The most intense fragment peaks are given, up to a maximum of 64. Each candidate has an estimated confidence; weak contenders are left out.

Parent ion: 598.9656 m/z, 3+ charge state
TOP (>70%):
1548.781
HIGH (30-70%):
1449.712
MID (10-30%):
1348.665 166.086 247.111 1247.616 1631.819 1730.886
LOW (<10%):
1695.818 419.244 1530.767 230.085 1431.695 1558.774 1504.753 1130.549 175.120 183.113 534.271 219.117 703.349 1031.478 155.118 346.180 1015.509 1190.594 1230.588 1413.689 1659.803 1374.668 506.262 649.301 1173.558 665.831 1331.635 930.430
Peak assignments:
175.120 y(1)+
183.113 b(2)-CH4SO+
219.117 a(2)+
247.111 b(2)+
346.180 b(3)+
419.244 y(3)+
534.271 y(4)+
649.301 y(5)+
665.831 y(12)-H2O++
1015.509 y(8)-NH3+
1190.594 y(10)+
1230.588 y(11)-NH3+
1247.616 y(11)+
1331.635 y(12)-NH3+
1348.665 y(12)+
1431.695 y(13)-H2O+
1449.712 y(13)+
1530.767 y(14)-H2O+
1548.781 y(14)+
1631.819 y(15)-CH4SO+
1695.818 y(15)+
Putative peptide: VM(ox)VTTGGTNLRDDIMR
Estimated probability: 0.99
Elemental formula: C72H127N23O26S2
Mass error: -0.8 ppm
Share of listed intensity explained: 81%
Backbone bonds with an ion: 10 of 15
Order not fixed by the main ion series: G7-R11, I14-M15

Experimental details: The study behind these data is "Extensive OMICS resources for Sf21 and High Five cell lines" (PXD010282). Organisms in this study: Spodoptera frugiperda and Trichoplusia ni. Sample details: strain: High Five; material: cells; extract: tryptic peptides, high pH reversed-phase prefractionated; method: MaxQuant Andromeda peak list, HCD FTMS. Proteins were cut into peptides with trypsin. Fragments with a clear isotope pattern were recalculated as singly charged ions.